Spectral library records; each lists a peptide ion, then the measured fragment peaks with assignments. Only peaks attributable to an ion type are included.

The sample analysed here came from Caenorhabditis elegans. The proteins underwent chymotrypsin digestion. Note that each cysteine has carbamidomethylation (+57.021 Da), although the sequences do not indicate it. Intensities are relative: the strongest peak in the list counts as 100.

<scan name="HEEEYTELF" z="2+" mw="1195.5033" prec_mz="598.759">
<peak_list>
<ion mz="110.071" intensity="19" ion="imm. H"/>
<ion mz="120.080" intensity="99" ion="imm. F"/>
<ion mz="136.076" intensity="27" ion="imm. Y"/>
<ion mz="166.086" intensity="85" ion="y1"/>
<ion mz="213.087" intensity="10" ion="int. TE-H2O"/>
<ion mz="215.139" intensity="15" ion="int. EL-CO"/>
<ion mz="231.098" intensity="11" ion="int. TE"/>
<ion mz="239.114" intensity="16" ion="a2"/>
<ion mz="243.134" intensity="8" ion="int. EL"/>
<ion mz="249.098" intensity="9" ion="b2-H2O"/>
<ion mz="267.109" intensity="61" ion="b2"/>
<ion mz="279.170" intensity="33" ion="y2"/>
<ion mz="368.155" intensity="8" ion="a3"/>
<ion mz="378.141" intensity="22" ion="b3-H2O"/>
<ion mz="386.152" intensity="12" ion="b6-H2O++"/>
<ion mz="396.152" intensity="17" ion="b3"/>
<ion mz="497.200" intensity="11" ion="a4"/>
<ion mz="507.183" intensity="7" ion="b4-H2O"/>
<ion mz="525.195" intensity="89" ion="b4"/>
<ion mz="660.264" intensity="27" ion="a5"/>
<ion mz="688.259" intensity="51" ion="b5"/>
<ion mz="771.296" intensity="100" ion="b6-H2O"/>
<ion mz="789.306" intensity="27" ion="b6"/>
<ion mz="890.350" intensity="16" ion="a7"/>
<ion mz="900.338" intensity="44" ion="b7-H2O"/>
<ion mz="918.349" intensity="73" ion="b7"/>
<ion mz="1031.433" intensity="9" ion="b8"/>
</peak_list>
</scan>
Match probability: 99%

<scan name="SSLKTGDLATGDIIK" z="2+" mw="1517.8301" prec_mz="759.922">
<peak_list>
<ion mz="129.102" intensity="100" ion="y1-H2O"/>
<ion mz="130.086" intensity="8" ion="y1-NH3"/>
<ion mz="147.077" intensity="6" ion="a2"/>
<ion mz="147.113" intensity="18" ion="y1"/>
<ion mz="175.071" intensity="6" ion="b2"/>
<ion mz="201.123" intensity="6" ion="int. SL"/>
<ion mz="242.187" intensity="20" ion="y2-H2O"/>
<ion mz="260.197" intensity="20" ion="y2"/>
<ion mz="270.146" intensity="11" ion="b3-H2O"/>
<ion mz="274.104" intensity="18" ion="int. TGD"/>
<ion mz="286.139" intensity="6" ion="int. GDL"/>
<ion mz="373.282" intensity="10" ion="y3"/>
<ion mz="387.188" intensity="13" ion="int. TGDL"/>
<ion mz="416.250" intensity="4" ion="b4"/>
<ion mz="499.289" intensity="4" ion="b5-H2O"/>
<ion mz="517.298" intensity="12" ion="b5"/>
<ion mz="545.332" intensity="8" ion="y5"/>
<ion mz="616.349" intensity="13" ion="y12++"/>
<ion mz="646.378" intensity="17" ion="y6"/>
<ion mz="689.348" intensity="10" ion="b7"/>
<ion mz="717.415" intensity="15" ion="y7"/>
<ion mz="750.916" intensity="8" ion="parent-H2O++"/>
<ion mz="802.434" intensity="5" ion="b8"/>
<ion mz="830.499" intensity="19" ion="y8"/>
<ion mz="873.471" intensity="9" ion="b9"/>
<ion mz="945.523" intensity="10" ion="y9"/>
<ion mz="957.491" intensity="4" ion="b10-NH3"/>
<ion mz="1002.547" intensity="40" ion="y10"/>
<ion mz="1085.580" intensity="12" ion="y11-H2O"/>
<ion mz="1103.594" intensity="82" ion="y11"/>
<ion mz="1128.551" intensity="7" ion="b12-H2O"/>
<ion mz="1146.565" intensity="27" ion="b12"/>
<ion mz="1231.687" intensity="19" ion="y12"/>
</peak_list>
</scan>
Match probability: 99%